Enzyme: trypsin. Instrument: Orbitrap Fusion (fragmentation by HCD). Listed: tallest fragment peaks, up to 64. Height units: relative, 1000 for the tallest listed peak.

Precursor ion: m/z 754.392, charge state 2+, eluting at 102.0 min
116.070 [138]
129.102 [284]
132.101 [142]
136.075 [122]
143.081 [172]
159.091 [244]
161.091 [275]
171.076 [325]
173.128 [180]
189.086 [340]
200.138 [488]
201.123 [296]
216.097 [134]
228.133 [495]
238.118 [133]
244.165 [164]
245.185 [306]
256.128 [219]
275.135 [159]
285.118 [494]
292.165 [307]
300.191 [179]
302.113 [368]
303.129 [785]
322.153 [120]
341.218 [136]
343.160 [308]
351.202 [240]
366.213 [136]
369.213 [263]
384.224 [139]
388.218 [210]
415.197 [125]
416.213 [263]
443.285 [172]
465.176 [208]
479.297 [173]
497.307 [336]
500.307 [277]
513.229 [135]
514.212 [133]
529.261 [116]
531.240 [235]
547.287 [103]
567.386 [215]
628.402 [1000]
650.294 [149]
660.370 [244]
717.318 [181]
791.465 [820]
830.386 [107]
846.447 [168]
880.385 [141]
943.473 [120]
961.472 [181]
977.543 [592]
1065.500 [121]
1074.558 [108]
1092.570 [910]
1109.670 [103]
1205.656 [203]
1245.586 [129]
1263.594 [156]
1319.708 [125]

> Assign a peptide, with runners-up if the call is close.
STNLDWYKGPTLL
Certainty: almost certain, 99%

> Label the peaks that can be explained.
y1 = 132.101; y2 = 245.185; y4 = 443.285; y5 = 500.307; y6 = 628.402; y7 = 791.465; y8 = 977.543; y9 = 1092.570; y10 = 1205.656; y11 = 1319.708; b2 = 189.086; b3 = 303.129; b4 = 416.213; b5 = 531.240; b6 = 717.318; b7 = 880.385; b9 = 1065.500; b11 = 1263.594; y9-H2O = 1074.558; b2-H2O = 171.076; b3-H2O = 285.118; b5-H2O = 513.229; b5-NH3 = 514.212; b11-H2O = 1245.586; a2 = 161.091; a3 = 275.135; a4 = 388.218; int. NL-CO = 200.138; int. TN = 216.097; int. NL = 228.133; int. GPT-H2O = 238.118; int. GPT = 256.128; int. YK = 292.165; int. DW = 302.113; int. NLD = 343.160; int. GPTL = 369.213; int. KGPT = 384.224; int. LDW = 415.197; int. DWY = 465.176; imm(Y) = 136.075; imm(W) = 159.091

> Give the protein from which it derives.
Elongation factor 1-alpha 1 (A1, P0DH99), residues 205 to 217; number of other genes with the same peptide: 3.

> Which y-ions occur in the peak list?
y1, y2, y4, y5, y6, y7, y8, y9, y10 and y11.

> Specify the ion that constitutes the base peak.
The m/z 628.402 peak is y6, meaning the last 6 residues (KGPTLL), charge 1+.